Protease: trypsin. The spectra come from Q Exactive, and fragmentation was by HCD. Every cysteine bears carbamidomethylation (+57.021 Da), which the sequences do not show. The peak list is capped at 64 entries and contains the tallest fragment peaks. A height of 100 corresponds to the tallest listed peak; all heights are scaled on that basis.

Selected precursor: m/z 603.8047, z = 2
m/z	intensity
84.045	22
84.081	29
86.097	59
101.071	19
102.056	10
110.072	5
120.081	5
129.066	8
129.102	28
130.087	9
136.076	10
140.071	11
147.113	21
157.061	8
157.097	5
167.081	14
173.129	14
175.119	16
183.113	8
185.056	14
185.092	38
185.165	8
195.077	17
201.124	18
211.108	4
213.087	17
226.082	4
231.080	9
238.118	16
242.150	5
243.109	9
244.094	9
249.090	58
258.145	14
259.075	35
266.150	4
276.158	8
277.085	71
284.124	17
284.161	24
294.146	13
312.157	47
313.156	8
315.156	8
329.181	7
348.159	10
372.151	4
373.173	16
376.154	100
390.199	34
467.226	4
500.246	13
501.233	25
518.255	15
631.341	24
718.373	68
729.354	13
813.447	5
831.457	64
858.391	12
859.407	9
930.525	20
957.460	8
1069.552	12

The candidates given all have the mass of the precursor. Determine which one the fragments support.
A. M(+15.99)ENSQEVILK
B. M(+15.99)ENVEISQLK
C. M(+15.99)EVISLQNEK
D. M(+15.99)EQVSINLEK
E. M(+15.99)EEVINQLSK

Selected: C, M(+15.99)EVISLQNEK. Matched b and y ion counts: 3 for A, 3 for B, 10 for C, 4 for D and 3 for E.

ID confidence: 0.99
Peaks accounted for: E-H2O immonium at 84.045; K-NH3 immonium at 84.081; L/I immonium at 86.097; Q immonium at 101.071; E immonium at 102.056; y1-H2O at 129.102; y1-NH3 at 130.087; y1 at 147.113; internal-IS-CO at 173.129; internal-IS-H2O at 183.113; internal-IS at 201.124; b2-CH4SO at 213.087; internal-NE-H2O at 226.082; internal-LQ at 242.150; internal-QN at 243.109; internal-NE at 244.094; a2 at 249.090; y2-H2O at 258.145; b2-H2O at 259.075; y2 at 276.158; b2 at 277.085; b3-CH4SO at 312.157; internal-SLQ at 329.181; a3 at 348.159; internal-QNE at 372.151; y3-NH3 at 373.173; b3 at 376.154; y3 at 390.199; y4-H2O at 500.246; y4-NH3 at 501.233; y4 at 518.255; y5 at 631.341; y6 at 718.373; y7-H2O at 813.447; y7 at 831.457; y8 at 930.525